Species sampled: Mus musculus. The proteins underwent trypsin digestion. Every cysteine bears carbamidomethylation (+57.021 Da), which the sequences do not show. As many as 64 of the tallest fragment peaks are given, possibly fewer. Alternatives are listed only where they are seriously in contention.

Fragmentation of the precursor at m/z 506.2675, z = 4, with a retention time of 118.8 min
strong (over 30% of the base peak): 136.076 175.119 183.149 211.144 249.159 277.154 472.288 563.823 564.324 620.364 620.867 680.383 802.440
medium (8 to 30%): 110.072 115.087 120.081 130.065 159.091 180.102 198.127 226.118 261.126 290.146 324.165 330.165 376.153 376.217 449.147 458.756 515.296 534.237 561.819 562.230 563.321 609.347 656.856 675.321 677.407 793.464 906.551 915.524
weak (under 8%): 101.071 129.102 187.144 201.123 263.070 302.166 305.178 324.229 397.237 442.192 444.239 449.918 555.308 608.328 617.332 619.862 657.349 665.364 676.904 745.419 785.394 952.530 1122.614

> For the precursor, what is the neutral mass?
(m/z − 1.00728) × 4 = 2021.041 Da.

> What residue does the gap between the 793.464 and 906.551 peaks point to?
The two peaks differ by 113.087; this matches leucine or isoleucine (L/I), residue mass 113.084.

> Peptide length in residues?
Length: 17 residues.

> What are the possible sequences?
IM[+15.9949]DWLPQTDLLAHPSIR
Reliability: confident

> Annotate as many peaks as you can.
Q immonium: 101.071
H immonium: 110.072
W immonium: 159.091
y(1): 175.119
b(2): 261.126
y(5) 2+: 305.178
int(TDL): 330.165
b(3): 376.153
y(7) 2+: 397.237
int(PQTD): 442.192
int(M[+15.9949]DW): 449.147
y(12) 3+: 449.918
y(4): 472.288
a(4): 534.237
y(10) 2+: 561.819
b(4): 562.230
y(5): 609.347
y(11)-NH3 2+: 617.332
y(12)-H2O 2+: 665.364
b(5): 675.321
y(6): 680.383
y(7): 793.464
y(8): 906.551
y(10): 1122.614